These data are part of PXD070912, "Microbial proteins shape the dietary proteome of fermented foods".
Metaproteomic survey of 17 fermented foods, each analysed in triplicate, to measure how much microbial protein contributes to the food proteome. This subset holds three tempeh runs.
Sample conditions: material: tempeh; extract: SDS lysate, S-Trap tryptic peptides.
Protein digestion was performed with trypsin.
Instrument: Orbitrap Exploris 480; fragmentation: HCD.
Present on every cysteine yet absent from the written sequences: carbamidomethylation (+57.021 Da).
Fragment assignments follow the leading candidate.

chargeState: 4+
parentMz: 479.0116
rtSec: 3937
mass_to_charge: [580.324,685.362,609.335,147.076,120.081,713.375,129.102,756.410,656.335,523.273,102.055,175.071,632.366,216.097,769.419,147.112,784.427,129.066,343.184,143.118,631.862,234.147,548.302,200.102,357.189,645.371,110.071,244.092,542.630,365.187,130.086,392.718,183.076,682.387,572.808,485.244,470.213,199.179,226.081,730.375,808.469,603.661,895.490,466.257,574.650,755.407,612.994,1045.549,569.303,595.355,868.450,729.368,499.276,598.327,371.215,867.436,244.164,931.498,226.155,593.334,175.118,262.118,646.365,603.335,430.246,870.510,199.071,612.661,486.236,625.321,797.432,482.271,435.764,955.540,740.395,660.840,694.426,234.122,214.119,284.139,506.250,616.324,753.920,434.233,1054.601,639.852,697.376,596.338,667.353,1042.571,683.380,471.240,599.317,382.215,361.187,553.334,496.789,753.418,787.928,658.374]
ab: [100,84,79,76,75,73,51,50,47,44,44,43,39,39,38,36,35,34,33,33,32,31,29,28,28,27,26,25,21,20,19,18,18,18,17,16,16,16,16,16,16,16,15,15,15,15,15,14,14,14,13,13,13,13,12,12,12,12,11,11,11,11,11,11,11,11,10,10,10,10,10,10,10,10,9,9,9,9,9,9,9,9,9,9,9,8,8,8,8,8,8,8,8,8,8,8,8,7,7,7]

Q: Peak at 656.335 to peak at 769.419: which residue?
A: The match is leucine or isoleucine (L/I): gap 113.084, residue mass 113.084.

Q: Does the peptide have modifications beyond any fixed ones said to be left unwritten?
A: None.

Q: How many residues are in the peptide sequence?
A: 17 amino acid residues.

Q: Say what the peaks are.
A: 147.112 y1 +K, 234.147 y2 +S, 548.302 y5 +SNI, 685.362 y6 +H, 343.184 y6 2+, 784.427 y7 +V, 392.718 y7 2+, 931.498 y8 +F, 466.257 y8 2+, 1045.549 y9 +N, 523.273 y9 2+, 572.808 y10 2+ +V, 542.630 y14 3+, 580.324 y15 3+ +I, 609.335 y16 3+ +S, 175.071 b2 +SS, 656.335 b6, 769.419 b7 +I, 129.102 y1-H2O, 130.086 y1-NH3, 667.353 y6-H2O, 214.119 b4-NH3 2+, 147.076 a2, 234.122 int. NF-CO, 262.118 int. NF, 361.187 int. VNF, 482.271 int. IRPD, 110.071 H immonium, 120.081 F immonium

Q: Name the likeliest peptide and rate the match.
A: SSIRPDIVNFVHSNISK, 99%

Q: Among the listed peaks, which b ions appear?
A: b2, b6 and b7.

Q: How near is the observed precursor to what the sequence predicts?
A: Theoretical m/z = 479.0114, thus error = +0.3 ppm.

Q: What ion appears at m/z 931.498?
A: Peak at m/z 931.498, assigned y8: the last 8 residues (FVHSNISK), charge 1+.

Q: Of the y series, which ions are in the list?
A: y1, y2, y5, y6, y7, y8, y9, y10, y14, y15 and y16.